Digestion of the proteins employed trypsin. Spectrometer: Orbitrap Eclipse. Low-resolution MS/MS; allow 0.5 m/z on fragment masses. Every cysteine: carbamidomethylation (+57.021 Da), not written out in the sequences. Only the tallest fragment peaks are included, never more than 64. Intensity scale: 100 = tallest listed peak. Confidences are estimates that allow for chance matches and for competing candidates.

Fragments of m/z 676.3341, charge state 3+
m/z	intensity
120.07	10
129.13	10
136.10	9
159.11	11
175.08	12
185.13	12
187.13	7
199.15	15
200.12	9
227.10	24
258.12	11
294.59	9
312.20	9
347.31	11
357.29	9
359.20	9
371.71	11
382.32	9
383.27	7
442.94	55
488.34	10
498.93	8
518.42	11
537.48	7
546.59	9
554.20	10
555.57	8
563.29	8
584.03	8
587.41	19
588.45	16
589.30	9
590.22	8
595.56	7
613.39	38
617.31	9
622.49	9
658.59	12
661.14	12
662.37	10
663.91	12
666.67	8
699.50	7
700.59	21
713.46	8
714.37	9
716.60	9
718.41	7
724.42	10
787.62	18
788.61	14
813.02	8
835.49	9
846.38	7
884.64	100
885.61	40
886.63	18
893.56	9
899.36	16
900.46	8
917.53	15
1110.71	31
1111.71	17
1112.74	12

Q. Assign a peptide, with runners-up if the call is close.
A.
1. QATVGNCADPEPSIVELAR, very high

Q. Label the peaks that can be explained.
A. 175.08 = y1, 359.20 = y3, 488.34 = y4, 587.41 = y5, 700.59 = y6, 787.62 = y7, 884.64 = y8, 442.94 = y8++, 1110.71 = y10, 613.39 = y11++, 917.53 = b9, 382.32 = b4-H2O, 713.46 = b7-H2O, 714.37 = b7-NH3, 563.29 = b11-H2O++, 885.61 = y8 iso1, 1111.71 = y10 iso1

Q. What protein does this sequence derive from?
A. Ankyrin repeat-containing protein (TGME49_234510, S8EWL9), residues 98 to 116.

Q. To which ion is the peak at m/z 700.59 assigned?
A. Ion: y6. m/z: 700.59. Corresponds to the last 6 residues (IVELAR), charge 1+.

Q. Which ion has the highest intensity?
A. m/z: 884.64 | Ion: y8 | Description: the last 8 residues (PSIVELAR), charge 1+

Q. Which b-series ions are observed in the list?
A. b9.